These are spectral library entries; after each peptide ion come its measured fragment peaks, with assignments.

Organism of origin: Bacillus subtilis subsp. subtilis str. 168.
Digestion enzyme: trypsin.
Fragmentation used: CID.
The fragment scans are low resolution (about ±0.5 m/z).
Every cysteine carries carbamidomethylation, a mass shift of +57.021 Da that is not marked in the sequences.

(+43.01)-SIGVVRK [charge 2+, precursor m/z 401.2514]
129.1 = 2.3 y1-H2O+
147.1 = 1.4
173.1 = 2.9
199.1 = 1.6
201.1 = 1.1
225.4 = 1.1
226.0 = 4.6 b2-H2O+
227.3 = 1.5
244.1 = 1.3
270.2 = 1.8
274.2 = 4.8
279.6 = 2.5 y5++
283.1 = 1.1
284.1 = 1.7
301.1 = 7.5 b3+
302.2 = 1.4
303.3 = 2.5 y2+
312.5 = 1.7
317.2 = 1.6
326.2 = 1.4
327.4 = 1.9
334.8 = 4.2
336.3 = 12.1 y6++
341.0 = 1.9
343.8 = 12.9
344.6 = 1.6
348.4 = 1.3
355.2 = 1.2
356.3 = 4.1
357.5 = 1.9
358.1 = 1.1
362.4 = 1.6
369.5 = 1.7
370.4 = 5.3
371.2 = 3.3
372.2 = 1.4
374.7 = 2.1
379.6 = 49.0
380.2 = 15.7
383.3 = 5.6
384.2 = 3.8
385.1 = 4.1
386.3 = 3.0
389.5 = 2.2
392.3 = 100.0 prec-H2O++
393.2 = 10.6
437.2 = 1.4
485.2 = 3.5
487.5 = 1.6
499.5 = 1.2
501.3 = 4.1 y4+
513.7 = 1.3
514.4 = 1.3
527.4 = 1.5
550.4 = 1.2
558.4 = 24.2 y5+
559.4 = 4.5 y5+ iso1
566.3 = 1.6
575.2 = 1.1
602.4 = 1.4
651.4 = 2.0
654.4 = 1.6
655.4 = 4.7 b6+
671.5 = 1.3
Conf.: fairly high, 90%

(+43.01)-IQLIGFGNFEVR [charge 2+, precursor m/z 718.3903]
274.1 = 4.4 y2+
285.1 = 17.3 b2+
398.2 = 38.5 b3+
403.3 = 9.1 y3+
511.3 = 33.4 b4+
550.3 = 9.5 y4+
567.2 = 4.4
568.4 = 36.3 b5+
603.9 = 4.4
631.5 = 5.7
637.6 = 5.9
640.2 = 14.6 y11++
642.5 = 100.0
646.5 = 5.3 y5-H2O+
647.6 = 4.6
653.1 = 5.4
655.6 = 4.8
660.7 = 4.9
664.4 = 11.2 y5+
669.9 = 4.4
672.7 = 5.2
674.5 = 5.1
686.3 = 5.0
687.3 = 4.8
688.5 = 5.7
689.9 = 4.7
691.1 = 9.5
692.5 = 6.3
696.8 = 15.0
697.9 = 22.5
698.6 = 4.6 b6-NH3+
700.5 = 13.1
702.8 = 11.1
703.8 = 17.9
704.6 = 7.2
706.1 = 12.7
706.9 = 14.9
708.7 = 8.5
709.5 = 11.3 prec-H2O++
789.3 = 7.7
798.8 = 5.0
808.7 = 13.4
826.7 = 9.3
841.4 = 9.6
860.4 = 5.5
861.7 = 4.6
864.9 = 7.4
868.5 = 26.9 y7+
875.4 = 6.5
876.3 = 5.1
894.2 = 5.4
895.4 = 4.6
897.8 = 4.3
902.6 = 4.7
908.5 = 10.3 y8-NH3+
913.8 = 4.4
925.5 = 92.0 y8+
946.8 = 8.2
948.8 = 6.9
963.3 = 39.0
1004.2 = 4.3
1033.6 = 9.1 b9+
1038.7 = 10.5 y9+
1261.9 = 5.8
Conf.: fairly high, 90%